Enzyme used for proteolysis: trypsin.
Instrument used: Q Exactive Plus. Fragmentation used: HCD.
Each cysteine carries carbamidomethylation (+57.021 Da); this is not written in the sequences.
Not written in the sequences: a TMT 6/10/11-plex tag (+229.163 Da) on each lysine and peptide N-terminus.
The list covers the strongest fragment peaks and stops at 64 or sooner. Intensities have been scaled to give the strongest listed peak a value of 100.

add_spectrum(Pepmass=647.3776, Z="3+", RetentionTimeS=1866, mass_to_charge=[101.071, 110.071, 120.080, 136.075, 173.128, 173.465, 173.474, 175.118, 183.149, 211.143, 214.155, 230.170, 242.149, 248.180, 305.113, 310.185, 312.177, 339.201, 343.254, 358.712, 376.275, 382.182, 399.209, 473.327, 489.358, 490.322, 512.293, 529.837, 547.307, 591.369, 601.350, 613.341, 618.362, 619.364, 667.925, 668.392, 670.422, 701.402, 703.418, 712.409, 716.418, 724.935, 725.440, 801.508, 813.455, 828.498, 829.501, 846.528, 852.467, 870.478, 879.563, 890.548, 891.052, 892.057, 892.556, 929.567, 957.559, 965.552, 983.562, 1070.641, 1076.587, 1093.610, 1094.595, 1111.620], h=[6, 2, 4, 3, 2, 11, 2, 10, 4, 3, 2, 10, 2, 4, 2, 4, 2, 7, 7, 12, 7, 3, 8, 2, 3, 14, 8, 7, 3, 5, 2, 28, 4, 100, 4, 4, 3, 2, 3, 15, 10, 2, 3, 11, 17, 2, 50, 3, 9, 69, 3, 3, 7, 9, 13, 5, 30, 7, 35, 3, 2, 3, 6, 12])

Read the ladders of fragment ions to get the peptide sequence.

The precursor at m/z 647.3776 with charge 3+ has a neutral mass of 1939.111 Da.

y ions in order from the C-terminus, measured from water plus a proton (19.018):
y1 175.118: +156.100 = R
y2 312.177: +137.059 = H
y3 399.209: +87.032 = S
y4 512.293: +113.084 = L/I
y5 613.341: +101.048 = T
y6 712.409: +99.068 = V
y7 813.455: +101.046 = T
y8 870.478: +57.023 = G
y9 983.562: +113.084 = L/I
y10 1111.620: +128.058 = Q
What is left from the last y ion to MH+: 828.50 = an unassigned stretch

b series, read from the N-terminus, starting from a proton (1.007):
b1 343.254: +342.247 = L/I with the terminal +229.16
b2 490.322: +147.068 = F
b3 619.364: +129.042 = E
b4 716.418: +97.054 = P
b5 829.501: +113.083 = L/I
b6 957.559: +128.058 = Q
b7 1070.641: +113.082 = L/I

LFEPLQLGTVTLSHR is the matched peptide, and its calculated mass is 1939.109 Da. The steps do not tell L from I, so the letters chosen there are not shown by the ladders.

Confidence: secure
Peak labels:
| m/z | ion |
|---|---|
| 101.071 | immonium Q |
| 110.071 | immonium H |
| 120.080 | immonium F |
| 175.118 | y1 |
| 183.149 | int(PL-CO) |
| 211.143 | int(PL) |
| 214.155 | int(LQ-CO) |
| 230.170 | cleaved tag |
| 242.149 | int(LQ) |
| 312.177 | y2 |
| 339.201 | int(PLQ) |
| 343.254 | b1 |
| 382.182 | y3-NH3 |
| 399.209 | y3 |
| 490.322 | b2 |
| 512.293 | y4 |
| 547.307 | y10-H2O++ |
| 591.369 | a3 |
| 601.350 | b3-H2O |
| 613.341 | y5 |
| 619.364 | b3 |
| 712.409 | y6 |
| 716.418 | b4 |
| 801.508 | a5 |
| 813.455 | y7 |
| 829.501 | b5 |
| 852.467 | y8-H2O |
| 870.478 | y8 |
| 929.567 | a6 |
| 957.559 | b6 |
| 965.552 | y9-H2O |
| 983.562 | y9 |
| 1070.641 | b7 |
| 1093.610 | y10-H2O |
| 1094.595 | y10-NH3 |
| 1111.620 | y10 |